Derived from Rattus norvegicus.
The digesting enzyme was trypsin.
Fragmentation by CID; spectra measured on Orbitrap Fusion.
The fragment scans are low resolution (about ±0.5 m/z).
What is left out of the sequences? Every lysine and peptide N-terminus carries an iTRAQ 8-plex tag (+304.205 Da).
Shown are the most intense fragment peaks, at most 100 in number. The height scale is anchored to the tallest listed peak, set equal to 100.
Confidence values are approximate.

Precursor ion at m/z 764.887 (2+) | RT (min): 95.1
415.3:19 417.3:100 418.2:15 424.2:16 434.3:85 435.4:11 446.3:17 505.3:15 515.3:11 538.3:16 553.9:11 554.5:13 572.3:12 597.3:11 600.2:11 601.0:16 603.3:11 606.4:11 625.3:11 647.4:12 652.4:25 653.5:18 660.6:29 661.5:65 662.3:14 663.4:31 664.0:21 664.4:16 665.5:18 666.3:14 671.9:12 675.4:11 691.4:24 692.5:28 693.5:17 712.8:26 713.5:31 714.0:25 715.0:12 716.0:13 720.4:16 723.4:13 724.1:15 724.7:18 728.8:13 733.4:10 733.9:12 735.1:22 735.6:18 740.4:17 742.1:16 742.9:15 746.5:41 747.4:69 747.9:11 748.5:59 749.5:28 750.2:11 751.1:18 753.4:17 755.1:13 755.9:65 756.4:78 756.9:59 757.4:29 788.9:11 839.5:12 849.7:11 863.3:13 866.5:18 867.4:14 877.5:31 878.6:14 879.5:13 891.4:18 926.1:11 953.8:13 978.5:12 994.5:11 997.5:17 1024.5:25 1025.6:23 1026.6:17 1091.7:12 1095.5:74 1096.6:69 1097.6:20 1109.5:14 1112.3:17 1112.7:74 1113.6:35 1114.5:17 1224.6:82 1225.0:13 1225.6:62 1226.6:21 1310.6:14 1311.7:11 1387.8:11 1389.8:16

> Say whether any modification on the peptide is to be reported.
Modifications to report: none.

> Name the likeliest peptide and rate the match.
EAFTIMDQNR
Confidence: 98%

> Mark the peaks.
y3 at 417.3, y5 at 663.4, y7 at 877.5, y8 at 1024.5, y9 at 1095.5, b1 at 434.3, b2 at 505.3, b3 at 652.4, b4 at 753.4, b5 at 866.5, b6 at 997.5, b7 at 1112.7, y4-NH3 at 515.3, prec-H2O²⁺ at 755.9, y3 isotope at 418.2, b1 isotope at 435.4, y7 isotope at 878.6, b7 isotope at 1113.6